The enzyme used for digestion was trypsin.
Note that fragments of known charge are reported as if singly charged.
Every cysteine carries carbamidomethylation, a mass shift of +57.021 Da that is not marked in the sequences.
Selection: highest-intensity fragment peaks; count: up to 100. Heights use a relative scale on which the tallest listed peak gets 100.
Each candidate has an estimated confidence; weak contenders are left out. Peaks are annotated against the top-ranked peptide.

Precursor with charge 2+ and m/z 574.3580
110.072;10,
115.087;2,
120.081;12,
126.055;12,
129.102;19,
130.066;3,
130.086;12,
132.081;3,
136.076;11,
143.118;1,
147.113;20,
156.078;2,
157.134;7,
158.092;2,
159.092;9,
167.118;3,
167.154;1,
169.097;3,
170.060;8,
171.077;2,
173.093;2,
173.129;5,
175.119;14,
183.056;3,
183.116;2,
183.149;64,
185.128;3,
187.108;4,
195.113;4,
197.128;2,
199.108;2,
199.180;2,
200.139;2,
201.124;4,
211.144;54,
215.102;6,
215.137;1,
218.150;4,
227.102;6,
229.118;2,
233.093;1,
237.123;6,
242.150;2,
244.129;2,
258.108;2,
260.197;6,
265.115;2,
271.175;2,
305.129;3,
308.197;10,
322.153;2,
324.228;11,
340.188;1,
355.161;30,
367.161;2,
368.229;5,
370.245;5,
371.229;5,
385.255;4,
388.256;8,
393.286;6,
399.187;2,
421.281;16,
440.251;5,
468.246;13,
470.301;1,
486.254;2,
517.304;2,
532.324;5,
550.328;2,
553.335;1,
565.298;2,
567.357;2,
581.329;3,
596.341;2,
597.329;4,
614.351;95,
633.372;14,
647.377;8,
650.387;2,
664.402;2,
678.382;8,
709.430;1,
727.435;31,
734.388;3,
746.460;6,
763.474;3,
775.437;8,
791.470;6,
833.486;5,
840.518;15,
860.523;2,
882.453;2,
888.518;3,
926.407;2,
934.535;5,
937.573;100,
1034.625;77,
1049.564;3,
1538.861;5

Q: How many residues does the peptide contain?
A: Peptide length = 10 residues.

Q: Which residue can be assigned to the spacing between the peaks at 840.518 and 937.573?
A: The match is proline (P): gap 97.055, residue mass 97.053.

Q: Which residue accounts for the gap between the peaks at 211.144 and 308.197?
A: gap=97.053; residue=proline (P); residue mass=97.053

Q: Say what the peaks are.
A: 129.102: y1-H2O; 130.086: y1-NH3; 147.113: y1; 167.118: int PP-CO; 183.149: a2; 195.113: int PP; 199.108: int PE-CO; 211.144: b2; 227.102: int PE; 242.150: int QL; 258.108: int EQ; 260.197: y2; 308.197: b3; 324.228: int PLL; 340.188: int LPE; 355.161: int PEQ; 370.245: y3-H2O; 371.229: y3-NH3; 388.256: y3; 393.286: a4; 421.281: b4; 468.246: int LPEQ; 550.328: int PLLPE; 596.341: y5-H2O; 597.329: y5-NH3; 614.351: y5; 647.377: int PPLLPE; 678.382: int PLLPEQ; 709.430: y6-H2O; 727.435: y6; 840.518: y7; 860.523: a8; 888.518: b8; 937.573: y8; 1034.625: y9

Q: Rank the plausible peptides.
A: IPPLLPEQLK
Estimated confidence: secure

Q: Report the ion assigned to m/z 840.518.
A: The ion at m/z 840.518 is y7, corresponding to the last 7 residues (LLPEQLK), charge 1+.

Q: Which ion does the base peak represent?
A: m/z 937.573 is y8: the last 8 residues (PLLPEQLK), charge 1+.

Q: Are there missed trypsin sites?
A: None present.